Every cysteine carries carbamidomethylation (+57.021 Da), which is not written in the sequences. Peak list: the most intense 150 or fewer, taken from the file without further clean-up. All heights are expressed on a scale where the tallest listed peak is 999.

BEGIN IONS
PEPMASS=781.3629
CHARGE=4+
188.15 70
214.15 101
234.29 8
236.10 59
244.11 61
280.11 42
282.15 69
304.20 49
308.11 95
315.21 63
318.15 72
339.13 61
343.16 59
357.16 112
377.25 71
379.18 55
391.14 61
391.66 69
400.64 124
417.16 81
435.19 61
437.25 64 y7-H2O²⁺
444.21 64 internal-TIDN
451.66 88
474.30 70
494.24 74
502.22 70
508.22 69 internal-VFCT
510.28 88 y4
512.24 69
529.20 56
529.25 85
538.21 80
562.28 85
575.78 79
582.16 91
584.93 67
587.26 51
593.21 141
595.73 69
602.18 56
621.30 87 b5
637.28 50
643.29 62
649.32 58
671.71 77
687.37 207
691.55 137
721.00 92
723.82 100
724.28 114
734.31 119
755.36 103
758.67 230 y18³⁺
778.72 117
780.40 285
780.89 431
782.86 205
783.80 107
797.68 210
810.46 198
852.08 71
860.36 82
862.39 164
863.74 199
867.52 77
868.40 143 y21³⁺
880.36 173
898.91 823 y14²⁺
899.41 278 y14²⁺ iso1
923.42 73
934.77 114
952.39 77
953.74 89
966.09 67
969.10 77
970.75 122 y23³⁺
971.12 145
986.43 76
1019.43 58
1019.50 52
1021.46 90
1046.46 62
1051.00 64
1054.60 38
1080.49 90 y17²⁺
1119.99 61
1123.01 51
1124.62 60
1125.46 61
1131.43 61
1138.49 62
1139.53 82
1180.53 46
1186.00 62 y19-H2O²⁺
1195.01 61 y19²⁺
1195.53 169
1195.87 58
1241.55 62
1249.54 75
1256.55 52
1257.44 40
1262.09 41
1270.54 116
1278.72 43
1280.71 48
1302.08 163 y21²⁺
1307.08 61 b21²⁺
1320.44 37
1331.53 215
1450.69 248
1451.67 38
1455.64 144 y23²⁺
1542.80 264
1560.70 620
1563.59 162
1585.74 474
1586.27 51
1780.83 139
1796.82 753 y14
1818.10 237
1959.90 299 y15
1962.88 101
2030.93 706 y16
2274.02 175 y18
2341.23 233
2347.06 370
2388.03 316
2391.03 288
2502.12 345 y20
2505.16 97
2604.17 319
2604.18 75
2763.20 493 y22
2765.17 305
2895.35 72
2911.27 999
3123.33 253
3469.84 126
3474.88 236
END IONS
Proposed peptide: LVFCTIDNEAYPDHMCQHQPRPTHR (90%)
Modified residues: only the fixed ones
Calculated monoisotopic mass: 3121.4069 Da
Matched intensity: 27%
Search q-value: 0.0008
Source protein: Papilin (Papln, Q9EPX2)
Protein positions: 329-353
Taxon: Mus musculus
Neutral mass: 3121.422 Da
Stretches of unproven order: L1-V2, P12-R21, P22-R25

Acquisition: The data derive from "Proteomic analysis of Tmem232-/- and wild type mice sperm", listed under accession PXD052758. The sample under study is from Mus musculus. Recorded for this sample: material: sperm from caudal epididymis; time: 8 weeks old; multiplexed genotypes: Tmem232 knockout and wild type. Peptides were produced with trypsin as the protease. The data come from timsTOF Pro. Processing: isotope clusters collapsed and converted to charge 1; other peaks left as measured.